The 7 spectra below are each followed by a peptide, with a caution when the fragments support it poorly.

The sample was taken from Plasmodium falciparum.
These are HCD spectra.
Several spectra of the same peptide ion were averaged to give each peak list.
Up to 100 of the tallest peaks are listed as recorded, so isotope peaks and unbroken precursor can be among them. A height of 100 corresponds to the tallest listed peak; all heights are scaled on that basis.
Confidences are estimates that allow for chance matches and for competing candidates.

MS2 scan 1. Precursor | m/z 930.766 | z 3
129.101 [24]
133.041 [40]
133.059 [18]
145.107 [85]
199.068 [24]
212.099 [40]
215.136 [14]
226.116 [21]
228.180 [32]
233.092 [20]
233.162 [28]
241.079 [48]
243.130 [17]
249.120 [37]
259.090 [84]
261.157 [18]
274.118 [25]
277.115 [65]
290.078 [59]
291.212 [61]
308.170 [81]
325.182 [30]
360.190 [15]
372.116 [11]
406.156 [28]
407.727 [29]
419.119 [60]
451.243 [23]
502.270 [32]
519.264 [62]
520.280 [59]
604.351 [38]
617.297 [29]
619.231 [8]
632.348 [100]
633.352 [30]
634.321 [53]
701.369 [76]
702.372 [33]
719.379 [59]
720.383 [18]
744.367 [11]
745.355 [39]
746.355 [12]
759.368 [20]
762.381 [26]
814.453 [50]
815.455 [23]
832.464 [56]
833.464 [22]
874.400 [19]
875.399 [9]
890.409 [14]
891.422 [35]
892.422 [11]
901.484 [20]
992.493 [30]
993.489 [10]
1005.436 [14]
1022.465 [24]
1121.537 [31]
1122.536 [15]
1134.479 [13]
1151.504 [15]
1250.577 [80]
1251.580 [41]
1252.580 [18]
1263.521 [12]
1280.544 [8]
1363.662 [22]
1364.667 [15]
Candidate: (+144.10)-YPNLSLC(+57.02)EELFEEMEQNK(+144.10)DN (firm)
Modified residues: an iTRAQ 4-plex tag on the N-terminus, carbamidomethylation on C7 and an iTRAQ 4-plex tag on K18
Share of listed intensity explained: 86%
Fragment assignments: b4 632.348, whole tag 145.107, internal-EE 259.090, b1 308.170, b9 1250.577, b5-18 701.369, internal-FE 277.115, b3 519.264, internal-C(+57.02)EE 419.119, y3 520.280, b5 719.379, internal-C(+57.02)E 290.078, b6 832.464, y4 634.321, b6-18 814.453, internal-EE-18 241.079, b9 13C 1251.580, internal-PN 212.099, immonium C(cam) 133.041, y5-17 745.355, a4 604.351, internal-FE-28 249.120, y6 891.422, b5-18 13C 702.372, y3-18 502.270, b8 1121.537, internal-PNL 325.182, b7 992.493, b4 13C 633.352, y4-17 617.297, internal-FEE 406.156, internal-LF-28 233.162, y5 762.381, internal-LC(+57.02) 274.118, y7 1022.465, b6-18 13C 815.455, b6 13C 833.464, b10 1363.662, y6-17 874.400, internal-LF 261.157, b5 13C 720.383, b9 13C2 1252.580, y1 133.059, internal-EL 243.130, y8 1151.504, b8 13C 1122.536, b10 13C 1364.667, y7-17 1005.436, internal-EL-28 215.136, y8-17 1134.479, y5-17 13C 746.355, y9-17 1263.521, y6 13C 892.422, y5-18 744.367, b7 13C 993.489, y6-17 13C 875.399, y9 1280.544

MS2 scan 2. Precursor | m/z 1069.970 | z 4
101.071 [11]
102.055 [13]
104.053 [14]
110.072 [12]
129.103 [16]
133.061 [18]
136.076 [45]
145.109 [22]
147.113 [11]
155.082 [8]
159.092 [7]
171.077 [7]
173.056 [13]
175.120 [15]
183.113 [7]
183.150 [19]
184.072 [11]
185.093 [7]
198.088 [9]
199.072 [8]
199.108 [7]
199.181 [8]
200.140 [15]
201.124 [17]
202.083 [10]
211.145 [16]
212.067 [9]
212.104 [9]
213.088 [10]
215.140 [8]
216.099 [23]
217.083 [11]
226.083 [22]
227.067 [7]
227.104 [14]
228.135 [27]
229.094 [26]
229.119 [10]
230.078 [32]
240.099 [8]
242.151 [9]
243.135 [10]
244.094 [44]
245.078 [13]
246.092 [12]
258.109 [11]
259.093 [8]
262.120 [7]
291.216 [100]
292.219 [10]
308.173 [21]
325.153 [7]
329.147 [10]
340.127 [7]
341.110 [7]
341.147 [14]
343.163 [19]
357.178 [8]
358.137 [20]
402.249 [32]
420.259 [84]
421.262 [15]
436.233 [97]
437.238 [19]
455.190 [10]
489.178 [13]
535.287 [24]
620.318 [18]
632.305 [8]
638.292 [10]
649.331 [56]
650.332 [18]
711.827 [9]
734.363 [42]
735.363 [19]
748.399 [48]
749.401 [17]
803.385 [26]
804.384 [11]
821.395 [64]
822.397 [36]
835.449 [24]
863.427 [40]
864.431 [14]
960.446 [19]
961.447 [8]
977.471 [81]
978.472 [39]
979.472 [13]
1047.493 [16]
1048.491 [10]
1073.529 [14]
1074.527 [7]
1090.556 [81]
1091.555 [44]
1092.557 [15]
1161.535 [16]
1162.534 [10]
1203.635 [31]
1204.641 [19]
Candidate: (+144.10)-YQPSNSPENNFNDMNNMDTDINENMIINDVNDEK(+144.10) (firm)
Modified residues: an iTRAQ 4-plex tag on the N-terminus and an iTRAQ 4-plex tag on K34
Share of listed intensity explained: 84%
Fragment assignments: y1 291.216, b2 436.233, y2 420.259, y7 977.471, y8 1090.556, b6 821.395, y4 649.331, y5 748.399, immonium Y 136.076, y8 13C 1091.555, internal-EN 244.094, b5 734.363, y6 863.427, y7 13C 978.472, b6 13C 822.397, y2-18 402.249, internal-ND 230.078, y9 1203.635, internal-IN 228.135, internal-NN 229.094, b6-18 803.385, y3 535.287, internal-EN-28 216.099, whole tag 145.109, internal-EN-18 226.083, b1 308.173, internal-ENN 358.137, internal-DIN 343.163, y9 13C 1204.641, b2 13C 437.238, b5 13C 735.363, y4 13C 650.332, b4 620.318, internal-DI-28 201.124, y5 13C 749.401, b9 1161.535, b8 1047.493, y8 13C2 1092.557, internal-IN-28 200.140, y2 13C 421.262, internal-PE 227.104, immonium M 104.053, y6 13C 864.431, internal-PEN 341.147, y8-17 1073.529, internal-DE 245.078, immonium E 102.055, y7 13C2 979.472, internal-NENM 489.178, internal-MN 246.092, internal-DT 217.083, internal-SN-18 184.072, b6-18 13C 804.384, immonium Q 101.071, b9 13C 1162.534, internal-PENN 455.190, internal-SN 202.083, b8 13C 1048.491, internal-NDV 329.147, y1 13C 292.219, internal-DI 229.119, internal-DT-18 199.072, y4-17 632.305, internal-INE 357.178, internal-DE-18 227.067, internal-PE-28 199.108, internal-NF 262.120, y8-17 13C 1074.527, internal-PS 185.093, internal-ENN-18 340.127

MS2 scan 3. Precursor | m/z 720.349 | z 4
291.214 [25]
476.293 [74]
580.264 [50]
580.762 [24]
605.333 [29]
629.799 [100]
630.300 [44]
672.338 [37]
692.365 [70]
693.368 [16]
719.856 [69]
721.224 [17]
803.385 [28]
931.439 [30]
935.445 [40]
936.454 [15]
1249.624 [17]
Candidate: (+144.10)-VQGENMQNNVEEITGGVNESEGQK(+144.10) (good)
Modified residues: an iTRAQ 4-plex tag on the N-terminus and an iTRAQ 4-plex tag on K24
Share of listed intensity explained: 56%
Fragment assignments: y3 476.293, y5 692.365, y7 935.445, b5 672.338, b7 931.439, y4 605.333, b6 803.385, y1 291.214, y11 1249.624, y5 13C 693.368, y7 13C 936.454

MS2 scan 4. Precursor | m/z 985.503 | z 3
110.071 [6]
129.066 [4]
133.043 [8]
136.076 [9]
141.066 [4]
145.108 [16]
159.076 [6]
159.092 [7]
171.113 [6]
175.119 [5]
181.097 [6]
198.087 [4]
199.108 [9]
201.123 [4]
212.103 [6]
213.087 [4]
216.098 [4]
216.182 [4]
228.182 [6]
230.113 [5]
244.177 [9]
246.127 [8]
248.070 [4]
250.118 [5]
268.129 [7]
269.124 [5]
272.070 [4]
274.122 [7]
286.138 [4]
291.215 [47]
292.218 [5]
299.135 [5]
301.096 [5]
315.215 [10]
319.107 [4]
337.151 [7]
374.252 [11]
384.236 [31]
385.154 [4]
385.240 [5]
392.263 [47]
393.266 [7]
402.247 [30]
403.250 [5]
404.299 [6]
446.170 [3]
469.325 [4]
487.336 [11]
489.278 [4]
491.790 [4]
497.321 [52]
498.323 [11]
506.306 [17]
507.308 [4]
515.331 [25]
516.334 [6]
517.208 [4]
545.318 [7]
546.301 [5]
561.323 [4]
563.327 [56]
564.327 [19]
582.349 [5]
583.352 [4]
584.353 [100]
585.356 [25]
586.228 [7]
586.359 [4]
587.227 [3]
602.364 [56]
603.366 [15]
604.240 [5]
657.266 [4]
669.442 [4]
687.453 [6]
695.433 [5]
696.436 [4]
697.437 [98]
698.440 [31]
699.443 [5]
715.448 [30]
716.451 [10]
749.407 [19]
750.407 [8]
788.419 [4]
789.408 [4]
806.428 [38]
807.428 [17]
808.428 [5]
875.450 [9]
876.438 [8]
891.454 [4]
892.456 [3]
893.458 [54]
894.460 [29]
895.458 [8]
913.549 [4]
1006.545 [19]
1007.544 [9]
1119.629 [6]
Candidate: (+144.10)-VASISLPTSC(+57.02)ASAGTQC(+57.02)LISGWGNTK(+144.10) (firm)
Modified residues: an iTRAQ 4-plex tag on the N-terminus, carbamidomethylation on C10, carbamidomethylation on C17 and an iTRAQ 4-plex tag on K26
Share of listed intensity explained: 91%
Fragment assignments: b5-18 584.353, b6-18 697.437, y4 563.327, b5 602.364, y7 893.458, b4-18 497.321, y2 392.263, y1 291.215, y6 806.428, b6-18 13C 698.440, b3-18 384.236, b6 715.448, b3 402.247, y7 13C 894.460, b5-18 13C 585.356, b4 515.331, y5 749.407, y8 1006.545, y4 13C 564.327, y6 13C 807.428, y3 506.306, whole tag 145.108, b5 13C 603.366, a4 487.336, b4-18 13C 498.323, a3 374.252, b2 315.215, b6 13C 716.451, y8 13C 1007.544, b1 244.177, y7-18 875.450, internal-PT 199.108, y7-17 876.438, internal-C(+57.02)L-28 246.127, immonium C(cam) 133.043, y7 13C2 895.458, y5 13C 750.407, internal-PTS-18 268.129, y4-18 545.318, internal-C(+57.02)L 274.122, y2 13C 393.266, immonium W 159.092, internal-TQ-18 212.103, internal-PT-18 181.097, y9 1119.629, internal-AS 159.076, a6 687.453, b4 13C 516.334, internal-PT-28 171.113, b6-18 13C2 699.443, internal-TQ 230.113, internal-PTSC(+57.02)AS 604.240, internal-SC(+57.02)A-18 301.096, y1 13C 292.218, y4-17 546.301, b3 13C 403.250, y6 13C2 808.428, b3-18 13C 385.240, internal-PTSC(+57.02)A 517.208, a1 216.182, internal-SC(+57.02)A 319.107, y3-17 489.278, b8 913.549, internal-AS-18 141.066, y6-17 789.408, y6-18 788.419, y3 13C 507.308, b5-18 13C2 586.359, internal-NT 216.098, internal-SC(+57.02) 248.070, internal-PTS 286.138, internal-SI 201.123, internal-AG 129.066, internal-NT-18 198.087, internal-PTSC(+57.02) 446.170

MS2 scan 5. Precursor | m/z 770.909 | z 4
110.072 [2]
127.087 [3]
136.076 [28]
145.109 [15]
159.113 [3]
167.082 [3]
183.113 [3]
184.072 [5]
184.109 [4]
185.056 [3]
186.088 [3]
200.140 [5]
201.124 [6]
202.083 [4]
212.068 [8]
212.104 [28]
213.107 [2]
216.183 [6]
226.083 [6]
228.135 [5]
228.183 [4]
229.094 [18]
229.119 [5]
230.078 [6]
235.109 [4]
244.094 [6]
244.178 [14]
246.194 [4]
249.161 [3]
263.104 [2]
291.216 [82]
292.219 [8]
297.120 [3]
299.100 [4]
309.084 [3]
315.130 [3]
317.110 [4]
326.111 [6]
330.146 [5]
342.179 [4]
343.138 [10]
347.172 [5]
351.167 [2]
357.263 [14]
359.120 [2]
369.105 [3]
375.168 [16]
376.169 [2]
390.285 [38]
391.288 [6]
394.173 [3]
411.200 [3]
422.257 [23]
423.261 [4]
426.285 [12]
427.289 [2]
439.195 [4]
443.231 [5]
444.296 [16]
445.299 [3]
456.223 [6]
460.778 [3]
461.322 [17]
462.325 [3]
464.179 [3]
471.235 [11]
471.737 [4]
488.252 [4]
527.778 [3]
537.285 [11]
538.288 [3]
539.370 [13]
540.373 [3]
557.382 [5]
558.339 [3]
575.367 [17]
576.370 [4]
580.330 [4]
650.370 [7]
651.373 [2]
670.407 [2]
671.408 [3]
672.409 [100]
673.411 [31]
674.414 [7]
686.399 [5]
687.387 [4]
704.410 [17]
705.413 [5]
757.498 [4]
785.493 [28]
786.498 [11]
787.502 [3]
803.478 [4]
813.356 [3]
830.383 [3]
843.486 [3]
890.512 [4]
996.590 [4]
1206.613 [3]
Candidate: (+144.10)-VISIDIPNYINNNIFSNDSVENAVK(+144.10) (firm)
Modified residues: an iTRAQ 4-plex tag on the N-terminus and an iTRAQ 4-plex tag on K25
Share of listed intensity explained: 81%
Fragment assignments: b5 672.409, y1 291.216, y2 390.285, b5 13C 673.411, b6 785.493, immonium Y 136.076, internal-PN 212.104, internal-NN 229.094, y4 575.367, y5 704.410, y3 461.322, b3 444.296, internal-PNY 375.168, whole tag 145.109, b2 357.263, b1 244.178, b4-18 539.370, b3-18 426.285, b6 13C 786.498, internal-NNN 343.138, y1 13C 292.219, b5 13C2 674.414, internal-IS 201.124, internal-INNN 456.223, y2 13C 391.288, internal-EN 244.094, internal-ND 230.078, internal-EN-18 226.083, a1 216.183, internal-IN 228.135, b4 557.382, y5-18 686.399, y5 13C 705.413, internal-IN-28 200.140, internal-SN-18 184.072, internal-ID 229.119, internal-INN 342.179, y5-17 687.387, internal-SND 317.110, a6 757.498, internal-SN 202.083, y7 890.512, y4 13C 576.370, b8 996.590, y6 803.478, internal-SND-18 299.100, internal-PN-28 184.109, internal-IPNY 488.252, internal-FS 235.109, b4-18 13C 540.373, y4-17 558.339, y3 13C 462.325, b3 13C 445.299, internal-FSND 464.179, internal-ENA 315.130, b6 13C2 787.502, internal-ENA-18 297.120, internal-NA 186.088, internal-IS-18 183.113, y10 1206.613, internal-PNY 13C 376.169, b3-18 13C 427.289, internal-PN 13C 213.107

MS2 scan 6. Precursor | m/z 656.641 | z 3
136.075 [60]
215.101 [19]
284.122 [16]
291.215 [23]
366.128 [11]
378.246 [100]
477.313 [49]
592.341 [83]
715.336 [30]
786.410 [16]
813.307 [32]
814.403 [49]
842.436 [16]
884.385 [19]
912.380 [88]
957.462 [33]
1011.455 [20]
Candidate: (+144.10)-TIS(+79.97)DDGVVDSYDVSK(+144.10) (fair) / (+144.10)-T(+79.97)ISDDGVVDSYDVSK(+144.10) (speculative)
Localization is not certain.
Fragment assignments (best match): y2 378.246, b7 912.380, y4 592.341, immonium Y 136.075, y3 477.313, b7-98 814.403, y7 957.462, b6 813.307, b6-98 715.336, y1 291.215, b8 1011.455, a7 884.385, internal-VD 215.101, y6 842.436, internal-DSY 366.128

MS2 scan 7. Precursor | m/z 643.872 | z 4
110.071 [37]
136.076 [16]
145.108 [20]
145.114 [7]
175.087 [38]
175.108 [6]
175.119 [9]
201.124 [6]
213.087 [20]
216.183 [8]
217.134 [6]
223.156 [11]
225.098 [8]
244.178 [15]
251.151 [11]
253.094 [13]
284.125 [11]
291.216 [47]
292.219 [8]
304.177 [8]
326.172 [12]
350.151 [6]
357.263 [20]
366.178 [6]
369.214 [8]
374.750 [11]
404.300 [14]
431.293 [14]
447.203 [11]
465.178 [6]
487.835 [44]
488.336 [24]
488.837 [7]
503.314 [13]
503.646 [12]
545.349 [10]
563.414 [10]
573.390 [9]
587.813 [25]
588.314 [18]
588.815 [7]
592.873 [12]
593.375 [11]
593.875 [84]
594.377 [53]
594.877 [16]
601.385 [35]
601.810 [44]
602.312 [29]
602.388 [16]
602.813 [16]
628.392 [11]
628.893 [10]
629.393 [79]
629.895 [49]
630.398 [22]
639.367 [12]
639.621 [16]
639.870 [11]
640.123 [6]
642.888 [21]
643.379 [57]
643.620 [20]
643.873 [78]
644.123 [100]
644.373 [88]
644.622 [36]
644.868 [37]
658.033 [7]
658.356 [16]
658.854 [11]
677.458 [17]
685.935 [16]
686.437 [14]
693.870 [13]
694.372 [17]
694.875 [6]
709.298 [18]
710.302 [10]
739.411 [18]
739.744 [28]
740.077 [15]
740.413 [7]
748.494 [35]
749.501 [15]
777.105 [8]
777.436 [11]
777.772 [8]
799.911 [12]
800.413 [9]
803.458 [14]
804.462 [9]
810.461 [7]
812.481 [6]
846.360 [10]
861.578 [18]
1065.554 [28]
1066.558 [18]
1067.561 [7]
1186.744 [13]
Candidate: (+144.10)-VLPFW(+15.99)FDHIAPDILANK(+144.10)K(+144.10) (firm)
Modified residues: an iTRAQ 4-plex tag on the N-terminus, oxidation on W5, an iTRAQ 4-plex tag on K17 and an iTRAQ 4-plex tag on K18
Share of listed intensity explained: 82%
Fragment assignments: prec^4 13C 644.123, prec^4 13C2 644.373, y8^2 593.875, y9^2 629.393, prec^4 643.873, y8^2 13C 594.377, y9^2 13C 629.895, y1 291.216, y6^2 487.835, b8^2 601.810, immonium H 110.071, prec^4 13C3 644.622, b4 601.385, y4 748.494, b8^2 13C 602.312, b7 1065.554, y16^3 13C 739.744, y6^2 13C 488.336, y9^2 13C2 630.398, internal-PD 213.087, whole tag 145.108, b2 357.263, y5 861.578, b7 13C 1066.558, internal-PFW(+15.99)FD 709.298, y16^3 739.411, b10^2 13C 694.372, y3 677.458, y8^2 13C2 594.877, y10^2 685.935, b9^2 658.356, b8^2 13C2 602.813, b4 13C 602.388, prec-17^4 639.621, y4 13C 749.501, y16^3 13C2 740.077, b1 244.178, y10^2 13C 686.437, b5 803.458, y5^2 431.293, internal-DH 253.094, y8 1186.744, b10^2 693.870, y11^3 503.314, y11^3 13C 503.646, internal-PDI 326.172, prec-18^4 639.367, b12^2 799.911, internal-PFW(+15.99) 447.203, internal-HI-28 223.156, y4^2 374.750, prec-17^4 13C 639.870, y17^3 13C 777.436, internal-APD 284.125, internal-HI 251.151, b9^2 13C 658.854, internal-PFW(+15.99)FD 13C 710.302, y2 563.414, internal-PFW(+15.99)FDH 846.360, y7^2 545.349, b12^2 13C 800.413, a4 573.390, b5 13C 804.462, a1 216.183, internal-DH-28 225.098, y17^3 777.105, y1 13C 292.219, y17^3 13C2 777.772, y6^2 13C2 488.837, b7 13C2 1067.561, y14^3 658.033, y16^3 13C3 740.413, internal-FW(+15.99) 350.151, internal-W(+15.99)FD 465.178, internal-DHI 366.178, prec-17^4 13C2 640.123, b10^2 13C2 694.875